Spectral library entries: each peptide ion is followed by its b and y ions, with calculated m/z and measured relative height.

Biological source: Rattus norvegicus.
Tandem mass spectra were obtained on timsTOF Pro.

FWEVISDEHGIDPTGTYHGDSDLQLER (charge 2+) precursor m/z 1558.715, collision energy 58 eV
m/z=463.198 | RelativeIntensity=100 | label=b3+
m/z=545.304 | RelativeIntensity=27 | label=y4+
m/z=658.388 | RelativeIntensity=44 | label=y5+
m/z=773.415 | RelativeIntensity=32 | label=y6+
m/z=860.447 | RelativeIntensity=70 | label=y7+
m/z=877.409 | RelativeIntensity=51 | label=b7+
m/z=1006.452 | RelativeIntensity=68 | label=b8+
m/z=1200.532 | RelativeIntensity=79 | label=b10+
m/z=1428.643 | RelativeIntensity=51 | label=b12+

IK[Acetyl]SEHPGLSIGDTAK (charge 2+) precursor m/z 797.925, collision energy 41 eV
m/z=218.150 | RelativeIntensity=45 | label=y2+
m/z=284.197 | RelativeIntensity=58 | label=b2+
m/z=319.198 | RelativeIntensity=41 | label=y3+
m/z=371.229 | RelativeIntensity=55 | label=b3+
m/z=434.225 | RelativeIntensity=52 | label=y4+
m/z=491.246 | RelativeIntensity=49 | label=y5+
m/z=500.271 | RelativeIntensity=27 | label=b4+
m/z=604.330 | RelativeIntensity=66 | label=y6+
m/z=637.330 | RelativeIntensity=100 | label=b5+
m/z=691.362 | RelativeIntensity=72 | label=y7+
m/z=734.383 | RelativeIntensity=70 | label=b6+
m/z=791.405 | RelativeIntensity=30 | label=b7+
m/z=804.446 | RelativeIntensity=30 | label=y8+
m/z=861.468 | RelativeIntensity=41 | label=y9+
m/z=904.489 | RelativeIntensity=48 | label=b8+
m/z=958.520 | RelativeIntensity=90 | label=y10+
m/z=991.521 | RelativeIntensity=31 | label=b9+
m/z=1095.579 | RelativeIntensity=35 | label=y11+
m/z=1224.622 | RelativeIntensity=28 | label=y12+
m/z=1276.653 | RelativeIntensity=34 | label=b12+
m/z=1311.654 | RelativeIntensity=28 | label=y13+
m/z=1448.738 | RelativeIntensity=47 | label=b14+
m/z=1481.759 | RelativeIntensity=7 | label=y14+

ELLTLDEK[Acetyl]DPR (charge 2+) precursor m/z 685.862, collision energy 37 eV
m/z=243.134 | RelativeIntensity=40 | label=b2+
m/z=272.172 | RelativeIntensity=100 | label=y2+
m/z=356.218 | RelativeIntensity=30 | label=b3+
m/z=387.199 | RelativeIntensity=30 | label=y3+
m/z=457.266 | RelativeIntensity=42 | label=b4+
m/z=557.304 | RelativeIntensity=50 | label=y4+
m/z=570.350 | RelativeIntensity=60 | label=b5+
m/z=685.377 | RelativeIntensity=37 | label=b6+
m/z=686.347 | RelativeIntensity=25 | label=y5+
m/z=801.374 | RelativeIntensity=98 | label=y6+
m/z=814.419 | RelativeIntensity=38 | label=b7+
m/z=914.458 | RelativeIntensity=67 | label=y7+
m/z=1015.505 | RelativeIntensity=61 | label=y8+
m/z=1128.589 | RelativeIntensity=62 | label=y9+

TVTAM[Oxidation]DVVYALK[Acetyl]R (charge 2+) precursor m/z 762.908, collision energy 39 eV
m/z=302.171 | RelativeIntensity=29 | label=b3+
m/z=345.224 | RelativeIntensity=30 | label=y2+
m/z=373.208 | RelativeIntensity=17 | label=b4+
m/z=458.309 | RelativeIntensity=4 | label=y3+
m/z=520.244 | RelativeIntensity=14 | label=b5+
m/z=529.346 | RelativeIntensity=82 | label=y4+
m/z=635.271 | RelativeIntensity=38 | label=b6+
m/z=692.409 | RelativeIntensity=100 | label=y5+
m/z=734.339 | RelativeIntensity=22 | label=b7+
m/z=791.477 | RelativeIntensity=53 | label=y6+
m/z=833.407 | RelativeIntensity=23 | label=b8+
m/z=890.546 | RelativeIntensity=28 | label=y7+
m/z=996.471 | RelativeIntensity=24 | label=b9+
m/z=1005.573 | RelativeIntensity=58 | label=y8+
m/z=1067.508 | RelativeIntensity=8 | label=b10+
m/z=1152.608 | RelativeIntensity=19 | label=y9+
m/z=1223.645 | RelativeIntensity=4 | label=y10+
m/z=1324.693 | RelativeIntensity=56 | label=y11+

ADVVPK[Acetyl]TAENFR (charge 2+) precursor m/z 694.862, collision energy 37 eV
m/z=286.140 | RelativeIntensity=45 | label=b3+
m/z=322.187 | RelativeIntensity=6 | label=y2+
m/z=385.208 | RelativeIntensity=10 | label=b4+
m/z=436.230 | RelativeIntensity=5 | label=y3+
m/z=482.261 | RelativeIntensity=7 | label=b5+
m/z=565.273 | RelativeIntensity=6 | label=y4+
m/z=636.310 | RelativeIntensity=13 | label=y5+
m/z=652.366 | RelativeIntensity=8 | label=b6+
m/z=737.358 | RelativeIntensity=27 | label=y6+
m/z=753.414 | RelativeIntensity=6 | label=b7+
m/z=907.463 | RelativeIntensity=9 | label=y7+
m/z=1004.516 | RelativeIntensity=100 | label=y8+
m/z=1103.584 | RelativeIntensity=12 | label=y9+
m/z=1202.653 | RelativeIntensity=6 | label=y10+

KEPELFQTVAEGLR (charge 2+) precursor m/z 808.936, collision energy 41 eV
m/z=258.145 | RelativeIntensity=55 | label=b2+
m/z=345.224 | RelativeIntensity=41 | label=y3+
m/z=355.198 | RelativeIntensity=25 | label=b3+
m/z=484.240 | RelativeIntensity=38 | label=b4+
m/z=545.304 | RelativeIntensity=36 | label=y5+
m/z=597.324 | RelativeIntensity=27 | label=b5+
m/z=644.373 | RelativeIntensity=44 | label=y6+
m/z=744.393 | RelativeIntensity=39 | label=b6+
m/z=745.420 | RelativeIntensity=100 | label=y7+
m/z=873.479 | RelativeIntensity=38 | label=y8+
m/z=1020.547 | RelativeIntensity=40 | label=y9+
m/z=1133.631 | RelativeIntensity=14 | label=y10+
m/z=1272.647 | RelativeIntensity=47 | label=b11+
m/z=1359.727 | RelativeIntensity=61 | label=y12+

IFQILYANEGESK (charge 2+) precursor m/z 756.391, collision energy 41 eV
m/z=261.160 | RelativeIntensity=42 | label=b2+
m/z=389.218 | RelativeIntensity=56 | label=b3+
m/z=420.209 | RelativeIntensity=25 | label=y4+
m/z=502.302 | RelativeIntensity=39 | label=b4+
m/z=549.251 | RelativeIntensity=73 | label=y5+
m/z=615.386 | RelativeIntensity=41 | label=b5+
m/z=663.294 | RelativeIntensity=30 | label=y6+
m/z=734.332 | RelativeIntensity=100 | label=y7+
m/z=778.450 | RelativeIntensity=27 | label=b6+
m/z=897.395 | RelativeIntensity=20 | label=y8+
m/z=1010.479 | RelativeIntensity=96 | label=y9+
m/z=1092.572 | RelativeIntensity=37 | label=b9+
m/z=1123.563 | RelativeIntensity=44 | label=y10+
m/z=1251.622 | RelativeIntensity=40 | label=y11+

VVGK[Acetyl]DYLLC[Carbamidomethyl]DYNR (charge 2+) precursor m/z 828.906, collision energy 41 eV
m/z=199.144 | RelativeIntensity=40 | label=b2+
m/z=256.166 | RelativeIntensity=23 | label=b3+
m/z=289.162 | RelativeIntensity=24 | label=y2+
m/z=426.271 | RelativeIntensity=27 | label=b4+
m/z=452.225 | RelativeIntensity=22 | label=y3+
m/z=541.298 | RelativeIntensity=10 | label=b5+
m/z=567.252 | RelativeIntensity=38 | label=y4+
m/z=704.361 | RelativeIntensity=33 | label=b6+
m/z=727.283 | RelativeIntensity=75 | label=y5+
m/z=817.445 | RelativeIntensity=36 | label=b7+
m/z=840.367 | RelativeIntensity=100 | label=y6+
m/z=930.529 | RelativeIntensity=26 | label=b8+
m/z=953.451 | RelativeIntensity=26 | label=y7+
m/z=1090.560 | RelativeIntensity=8 | label=b9+
m/z=1116.514 | RelativeIntensity=33 | label=y8+
m/z=1231.541 | RelativeIntensity=33 | label=y9+
m/z=1458.668 | RelativeIntensity=17 | label=y11+
m/z=1557.737 | RelativeIntensity=27 | label=y12+

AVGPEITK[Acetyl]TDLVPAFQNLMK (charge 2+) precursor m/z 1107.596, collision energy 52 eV
m/z=325.187 | RelativeIntensity=5 | label=b4+
m/z=391.237 | RelativeIntensity=8 | label=y3+
m/z=454.230 | RelativeIntensity=18 | label=b5+
m/z=505.280 | RelativeIntensity=15 | label=y4+
m/z=567.314 | RelativeIntensity=32 | label=b6+
m/z=633.339 | RelativeIntensity=16 | label=y5+
m/z=668.361 | RelativeIntensity=24 | label=b7+
m/z=780.407 | RelativeIntensity=12 | label=y6+
m/z=838.467 | RelativeIntensity=27 | label=b8+
m/z=851.444 | RelativeIntensity=7 | label=y7+
m/z=939.515 | RelativeIntensity=9 | label=b9+
m/z=948.497 | RelativeIntensity=100 | label=y8+
m/z=1047.566 | RelativeIntensity=17 | label=y9+
m/z=1054.542 | RelativeIntensity=6 | label=b10+
m/z=1160.650 | RelativeIntensity=8 | label=y10+
m/z=1167.626 | RelativeIntensity=9 | label=b11+
m/z=1266.694 | RelativeIntensity=15 | label=b12+
m/z=1275.677 | RelativeIntensity=7 | label=y11+
m/z=1376.724 | RelativeIntensity=5 | label=y12+
m/z=1546.830 | RelativeIntensity=4 | label=y13+
m/z=1647.877 | RelativeIntensity=5 | label=y14+

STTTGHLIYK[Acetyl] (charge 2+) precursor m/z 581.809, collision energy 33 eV
m/z=290.135 | RelativeIntensity=40 | label=b3+
m/z=352.187 | RelativeIntensity=100 | label=y2+
m/z=465.271 | RelativeIntensity=39 | label=y3+
m/z=578.355 | RelativeIntensity=43 | label=y4+
m/z=585.263 | RelativeIntensity=44 | label=b6+
m/z=698.347 | RelativeIntensity=71 | label=b7+
m/z=715.414 | RelativeIntensity=46 | label=y5+
m/z=772.435 | RelativeIntensity=23 | label=y6+
m/z=811.431 | RelativeIntensity=96 | label=b8+
m/z=873.483 | RelativeIntensity=84 | label=y7+
m/z=974.494 | RelativeIntensity=29 | label=b9+
m/z=974.531 | RelativeIntensity=33 | label=y8+
m/z=1075.578 | RelativeIntensity=31 | label=y9+

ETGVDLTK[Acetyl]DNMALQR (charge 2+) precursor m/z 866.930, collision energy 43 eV
m/z=231.098 | RelativeIntensity=16 | label=b2+
m/z=288.119 | RelativeIntensity=30 | label=b3+
m/z=303.178 | RelativeIntensity=41 | label=y2+
m/z=387.187 | RelativeIntensity=24 | label=b4+
m/z=416.262 | RelativeIntensity=57 | label=y3+
m/z=487.299 | RelativeIntensity=66 | label=y4+
m/z=502.214 | RelativeIntensity=38 | label=b5+
m/z=615.298 | RelativeIntensity=32 | label=b6+
m/z=618.339 | RelativeIntensity=52 | label=y5+
m/z=716.346 | RelativeIntensity=18 | label=b7+
m/z=732.382 | RelativeIntensity=84 | label=y6+
m/z=847.409 | RelativeIntensity=100 | label=y7+
m/z=886.452 | RelativeIntensity=19 | label=b8+
m/z=1001.479 | RelativeIntensity=15 | label=b9+
m/z=1017.515 | RelativeIntensity=82 | label=y8+
m/z=1115.521 | RelativeIntensity=11 | label=b10+
m/z=1118.562 | RelativeIntensity=78 | label=y9+
m/z=1231.646 | RelativeIntensity=6 | label=y10+
m/z=1246.562 | RelativeIntensity=14 | label=b11+
m/z=1317.599 | RelativeIntensity=20 | label=b12+
m/z=1346.673 | RelativeIntensity=13 | label=y11+
m/z=1430.683 | RelativeIntensity=11 | label=b13+
m/z=1445.742 | RelativeIntensity=13 | label=y12+
m/z=1502.763 | RelativeIntensity=5 | label=y13+
m/z=1558.742 | RelativeIntensity=11 | label=b14+

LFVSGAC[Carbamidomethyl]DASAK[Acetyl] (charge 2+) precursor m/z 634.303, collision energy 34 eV
m/z=260.160 | RelativeIntensity=75 | label=y2+
m/z=261.160 | RelativeIntensity=64 | label=b2+
m/z=347.193 | RelativeIntensity=100 | label=y3+
m/z=360.228 | RelativeIntensity=43 | label=b3+
m/z=418.230 | RelativeIntensity=38 | label=y4+
m/z=447.260 | RelativeIntensity=26 | label=b4+
m/z=533.257 | RelativeIntensity=59 | label=y5+
m/z=575.319 | RelativeIntensity=36 | label=b6+
m/z=693.287 | RelativeIntensity=21 | label=y6+
m/z=735.349 | RelativeIntensity=32 | label=b7+
m/z=764.324 | RelativeIntensity=17 | label=y7+
m/z=821.346 | RelativeIntensity=54 | label=y8+
m/z=850.376 | RelativeIntensity=64 | label=b8+
m/z=908.378 | RelativeIntensity=48 | label=y9+
m/z=921.413 | RelativeIntensity=32 | label=b9+
m/z=1007.446 | RelativeIntensity=38 | label=y10+
m/z=1008.445 | RelativeIntensity=32 | label=b10+
m/z=1079.483 | RelativeIntensity=32 | label=b11+
m/z=1154.515 | RelativeIntensity=15 | label=y11+